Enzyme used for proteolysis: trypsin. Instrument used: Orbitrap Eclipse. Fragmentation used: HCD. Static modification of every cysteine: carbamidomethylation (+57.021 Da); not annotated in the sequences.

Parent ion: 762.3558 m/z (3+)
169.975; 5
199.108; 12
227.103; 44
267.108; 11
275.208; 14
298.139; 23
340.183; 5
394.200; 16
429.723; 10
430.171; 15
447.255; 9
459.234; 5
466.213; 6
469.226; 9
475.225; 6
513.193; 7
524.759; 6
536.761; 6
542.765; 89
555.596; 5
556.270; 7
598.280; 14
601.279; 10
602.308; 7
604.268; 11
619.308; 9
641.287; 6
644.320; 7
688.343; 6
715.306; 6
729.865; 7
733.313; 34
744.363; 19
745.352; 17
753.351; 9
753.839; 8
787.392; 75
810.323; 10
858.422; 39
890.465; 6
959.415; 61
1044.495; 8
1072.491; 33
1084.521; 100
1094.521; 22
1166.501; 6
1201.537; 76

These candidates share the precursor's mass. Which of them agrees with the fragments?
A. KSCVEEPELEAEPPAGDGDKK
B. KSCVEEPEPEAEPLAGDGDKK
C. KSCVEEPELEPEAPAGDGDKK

Option C: KSCVEEPELEPEAPAGDGDKK. A count of matched b and y ions gives 15 for A, 7 for B and 17 for C.

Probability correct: 99%
Peaks accounted for: 1084.521 = y(11); 542.765 = y(11)++; 1201.537 = b(10); 787.392 = y(8); 959.415 = b(8); 227.103 = internal EP; 858.422 = y(9); 733.313 = b(6); 1072.491 = b(9); 298.139 = internal PEA; 394.200 = y(8)++; 275.208 = y(2); 598.280 = y(12)-H2O++; 199.108 = b(2)-NH3; 604.268 = b(5); 429.723 = y(9)++; 601.279 = b(10)++; 469.226 = internal EPEL; 447.255 = y(4); 619.308 = y(6); 1044.495 = a(9); 513.193 = internal PAGDGD; 641.287 = b(11)-NH3++; 475.225 = b(4); 715.306 = b(6)-H2O; 536.761 = b(9)++; 340.183 = internal PEL